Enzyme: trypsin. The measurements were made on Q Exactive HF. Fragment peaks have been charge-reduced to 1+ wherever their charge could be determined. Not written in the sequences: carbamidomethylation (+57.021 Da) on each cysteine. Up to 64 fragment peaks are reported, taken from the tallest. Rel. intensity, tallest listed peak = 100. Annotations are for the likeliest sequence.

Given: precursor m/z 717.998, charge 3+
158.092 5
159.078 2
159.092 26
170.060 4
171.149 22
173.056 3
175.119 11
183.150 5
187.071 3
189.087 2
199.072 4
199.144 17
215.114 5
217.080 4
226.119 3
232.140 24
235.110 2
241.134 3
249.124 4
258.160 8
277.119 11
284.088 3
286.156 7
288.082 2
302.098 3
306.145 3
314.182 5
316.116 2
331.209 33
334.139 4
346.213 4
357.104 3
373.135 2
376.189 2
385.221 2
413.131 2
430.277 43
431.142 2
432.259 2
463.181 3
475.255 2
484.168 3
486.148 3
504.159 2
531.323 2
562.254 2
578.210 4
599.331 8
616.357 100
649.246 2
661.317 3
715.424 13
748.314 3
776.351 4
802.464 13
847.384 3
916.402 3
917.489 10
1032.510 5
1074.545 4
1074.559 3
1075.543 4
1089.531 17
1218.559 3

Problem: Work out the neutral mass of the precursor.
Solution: Computed: 2150.972 Da. Method: (m/z − 1.00728) × 3.

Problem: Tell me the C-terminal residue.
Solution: Arginine, written R.

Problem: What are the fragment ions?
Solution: 175.119 -> y1 +R | 232.140 -> y2 +G | 331.209 -> y3 +V | 430.277 -> y4 +V | 616.357 -> y5 +W | 715.424 -> y6 +V | 802.464 -> y7 +S | 917.489 -> y8 +D | 1032.510 -> y9 +D | 1089.531 -> y10 +G | 199.144 -> b2 +VV | 346.213 -> b3 +F | 475.255 -> b4 +E | 661.317 -> b6 +GE | 776.351 -> b7 +D | 847.384 -> b8 +A | 158.092 -> y1-NH3 | 215.114 -> y2-NH3 | 314.182 -> y3-NH3 | 599.331 -> y5-NH3 | 916.402 -> b9-H2O | 171.149 -> a2 | 159.078 -> internal AS | 173.056 -> internal GD | 187.071 -> internal EG | 189.087 -> internal SE-CO | 199.072 -> internal SE-H2O | 217.080 -> internal SE | 249.124 -> internal FE-CO | 258.160 -> internal VW-CO | 277.119 -> internal FE | 284.088 -> internal GED-H2O | 286.156 -> internal VW | 288.082 -> internal GDD | 302.098 -> internal GED | 316.116 -> internal EGE | 334.139 -> internal FEG | 373.135 -> internal GEDA | 376.189 -> internal VFE | 385.221 -> internal VWV | 431.142 -> internal EGED | 463.181 -> internal FEGE | 159.092 -> imm. W

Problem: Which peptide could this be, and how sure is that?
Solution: VVFEGEDASEGDDSVWVVGR, probability 99%

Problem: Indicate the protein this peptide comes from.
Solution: Valine--tRNA ligase, mitochondrial (VDGE_02335, A0A444RLI5), residues 513 to 532 (shared; other genes: 1).